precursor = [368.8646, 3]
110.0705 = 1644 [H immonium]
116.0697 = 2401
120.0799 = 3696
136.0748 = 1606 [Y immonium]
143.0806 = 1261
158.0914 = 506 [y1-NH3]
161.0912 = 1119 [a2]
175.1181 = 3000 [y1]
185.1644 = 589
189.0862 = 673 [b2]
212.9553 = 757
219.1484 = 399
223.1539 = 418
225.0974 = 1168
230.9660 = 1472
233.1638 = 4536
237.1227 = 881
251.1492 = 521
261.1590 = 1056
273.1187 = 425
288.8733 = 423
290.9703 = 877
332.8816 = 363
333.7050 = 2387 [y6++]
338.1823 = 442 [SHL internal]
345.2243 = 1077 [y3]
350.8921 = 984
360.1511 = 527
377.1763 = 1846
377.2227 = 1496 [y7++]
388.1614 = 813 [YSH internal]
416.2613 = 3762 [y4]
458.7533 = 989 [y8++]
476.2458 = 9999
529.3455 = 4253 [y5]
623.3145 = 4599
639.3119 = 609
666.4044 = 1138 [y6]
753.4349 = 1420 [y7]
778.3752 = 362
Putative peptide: STYSHLAGLR (secure)
Elemental formula: C48H77N15O15
Calculated mass: 1103.5724 Da
Precursor mass error: -0.3 ppm
Backbone bonds with an ion: 7 of 9
Order taken from the database: S1-T2, G8-L9

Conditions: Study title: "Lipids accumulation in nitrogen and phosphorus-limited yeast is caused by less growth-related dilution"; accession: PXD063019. The study covers Yarrowia lipolytica and Rhodotorula toruloides. Sample details: strain: IFO0880; material: cells; method: label-free data-dependent acquisition, Orbitrap Fusion Lumos. Protease: trypsin. The spectra were recorded with HCD fragmentation.